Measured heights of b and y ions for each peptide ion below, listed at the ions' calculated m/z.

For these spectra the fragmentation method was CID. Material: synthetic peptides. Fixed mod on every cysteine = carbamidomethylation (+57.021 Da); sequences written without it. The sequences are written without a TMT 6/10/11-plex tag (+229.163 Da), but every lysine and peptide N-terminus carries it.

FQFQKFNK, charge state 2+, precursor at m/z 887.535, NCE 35
699.90/100.0 (b(7)(2+))
1398.79/68.0 (b(7))
1269.77/55.0 (y(6))
1137.68/53.0 (b(5))
1397.83/47.0 (y(7))
637.39/44.0 (y(3))
994.64/42.0 (y(4))
780.42/38.0 (b(4))
1284.75/34.0 (b(6))
505.30/30.0 (b(2))
377.24/29.0 (b(1))
1122.70/28.0 (y(5))
376.28/26.0 (y(1))
490.32/26.0 (y(2))
635.39/25.0 (y(6)(2+))
652.37/18.0 (b(3))
569.34/11.0 (b(5)(2+))
642.88/10.0 (b(6)(2+))
561.86/3.0 (y(5)(2+))
497.83/2.0 (y(4)(2+))

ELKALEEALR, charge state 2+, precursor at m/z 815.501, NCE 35
636.40/100.0 (y(9)(2+))
671.90/68.0 (b(8)(2+))
728.44/51.0 (b(9)(2+))
1271.79/47.0 (y(9))
1142.72/42.0 (b(6))
488.28/37.0 (y(4))
359.24/36.0 (y(3))
1455.88/31.0 (b(9))
801.45/23.0 (y(7))
829.55/15.0 (b(3))
1342.80/15.0 (b(8))
1013.68/14.0 (b(5))
730.41/12.0 (y(6))
900.59/12.0 (b(4))
571.86/10.0 (b(6)(2+))
1158.70/10.0 (y(8))
472.30/9.0 (b(2))
617.33/7.0 (y(5))
507.34/6.0 (b(5)(2+))
579.86/6.0 (y(8)(2+))
636.38/3.0 (b(7)(2+))
288.20/2.0 (y(2))

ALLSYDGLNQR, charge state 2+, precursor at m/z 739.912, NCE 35
587.33/100.0 (y(5))
892.50/81.0 (b(6))
952.45/21.0 (y(8))
414.29/19.0 (b(2))
527.38/18.0 (b(3))
1065.53/13.0 (y(9))
301.21/12.0 (b(1))
614.41/11.0 (b(4))
1178.62/11.0 (y(10))
949.52/7.0 (b(7))
865.42/6.0 (y(7))
1062.60/6.0 (b(8))
702.35/5.0 (y(6))
777.47/4.0 (b(5))
1176.65/4.0 (b(9))
1304.70/3.0 (b(10))
303.18/1.0 (y(2))
530.30/1.0 (y(4))

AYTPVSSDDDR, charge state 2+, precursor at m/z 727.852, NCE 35
1165.56/100.0 (b(9))
290.15/80.0 (y(2))
565.32/64.0 (b(3))
890.39/61.0 (y(8))
1050.53/48.0 (b(8))
1280.58/43.0 (b(10))
464.27/40.0 (b(2))
405.17/34.0 (y(3))
761.44/32.0 (b(5))
1154.50/27.0 (y(10))
301.21/26.0 (b(1))
991.43/20.0 (y(9))
848.47/13.0 (b(6))
694.26/10.0 (y(6))
520.20/5.0 (y(4))
935.50/5.0 (b(7))
607.23/4.0 (y(5))
793.33/3.0 (y(7))
662.37/1.0 (b(4))

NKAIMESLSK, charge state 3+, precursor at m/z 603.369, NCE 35
573.34/100.0 (b(6)(2+))
443.30/81.0 (b(4)(2+))
463.31/66.7 (y(2))
386.76/57.1 (b(3)(2+))
616.86/52.4 (b(7)(2+))
663.42/47.6 (y(4))
673.40/42.8 (b(8)(2+))
508.82/38.1 (b(5)(2+))
376.28/33.3 (y(1))
923.51/33.3 (y(6))
576.39/28.6 (y(3))
792.47/23.8 (y(5))
351.24/19.0 (b(2)(2+))
716.92/19.0 (b(9)(2+))
732.95/14.3 (y(9)(2+))
554.32/9.5 (y(8)(2+))
462.26/4.8 (y(6)(2+))
518.80/4.8 (y(7)(2+))
701.47/4.8 (b(2))
1036.59/4.8 (y(7))

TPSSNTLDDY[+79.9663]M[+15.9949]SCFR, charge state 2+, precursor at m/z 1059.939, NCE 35
959.32/100.0 (y(6))
1160.56/97.0 (b(9))
1045.54/88.0 (b(8))
894.83/73.0 (y(14)(2+))
1074.34/71.0 (y(7))
1788.66/48.0 (y(14))
930.51/32.0 (b(7))
331.22/29.0 (b(1))
716.38/23.0 (b(5))
1403.50/23.0 (y(10))
817.43/22.0 (b(6))
1189.37/17.0 (y(8))
569.25/16.0 (y(4))
759.28/14.0 (y(11)(2+))
1302.45/14.0 (y(9))
802.79/13.0 (y(12)(2+))
1944.76/12.0 (b(14))
602.33/11.0 (b(4))
1691.61/11.0 (y(13))
515.30/10.0 (b(3))
1517.54/9.0 (y(11))
1550.63/9.0 (b(11))
846.31/7.0 (y(13)(2+))
482.22/6.0 (y(3))
1604.58/5.0 (y(12))
322.19/4.0 (y(2))
1637.66/4.0 (b(12))
651.73/3.0 (y(9)(2+))
428.27/2.0 (b(2))

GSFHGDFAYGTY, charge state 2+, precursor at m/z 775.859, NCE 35
524.76/100.0 (b(8)(2+))
685.32/79.8 (b(11)(2+))
606.29/56.4 (b(9)(2+))
1048.51/51.1 (b(8))
634.80/40.4 (b(10)(2+))
489.24/36.2 (b(7)(2+))
658.35/17.0 (b(4))
830.40/17.0 (b(6))
415.70/14.9 (b(6)(2+))
977.47/14.9 (b(7))
1211.57/8.5 (b(9))
503.21/6.4 (y(4))
515.72/6.4 (y(9)(2+))
521.29/6.4 (b(3))
721.32/5.3 (y(6))
283.13/3.2 (y(2))
574.25/3.2 (y(5))
715.37/3.2 (b(5))
1030.43/3.2 (y(9))
1268.59/3.2 (b(10))
893.37/2.1 (y(8))
340.15/1.1 (y(3))
374.22/1.1 (b(2))

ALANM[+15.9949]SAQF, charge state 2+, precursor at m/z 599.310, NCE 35
904.48/100.0 (b(7))
294.14/35.5 (y(2))
746.41/24.2 (b(5))
485.33/22.6 (b(3))
833.44/14.5 (b(6))
414.29/11.3 (b(2))
452.21/11.3 (y(4))
713.29/8.1 (y(6))
301.21/6.5 (b(1))
784.33/4.8 (y(7))
1032.53/4.8 (b(8))
365.18/3.2 (y(3))
897.41/3.2 (y(8))

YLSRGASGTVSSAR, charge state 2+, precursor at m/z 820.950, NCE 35
892.45/100.0 (y(10))
806.47/86.1 (b(5))
733.89/72.2 (b(13)(2+))
1466.78/66.7 (b(13))
698.38/44.4 (b(12)(2+))
393.23/41.7 (b(1))
749.45/38.9 (b(4))
506.32/25.0 (b(2))
593.35/19.4 (b(3))
677.36/16.7 (y(7))
764.39/16.7 (y(8))
611.34/13.9 (b(10)(2+))
1221.68/13.9 (b(10))
1395.74/13.9 (b(12))
561.81/11.1 (b(9)(2+))
624.84/11.1 (y(13)(2+))
654.86/11.1 (b(11)(2+))
835.43/11.1 (y(9))
1308.71/11.1 (b(11))
420.22/8.3 (y(4))
524.78/8.3 (y(11)(2+))
568.29/8.3 (y(12)(2+))
620.34/8.3 (y(6))
877.51/8.3 (b(6))
1021.56/8.3 (b(8))
1122.61/8.3 (b(9))
333.19/5.6 (y(3))
519.29/5.6 (y(5))
964.54/5.6 (b(7))
511.29/2.8 (b(8)(2+))
1135.58/2.8 (y(12))
1248.67/2.8 (y(13))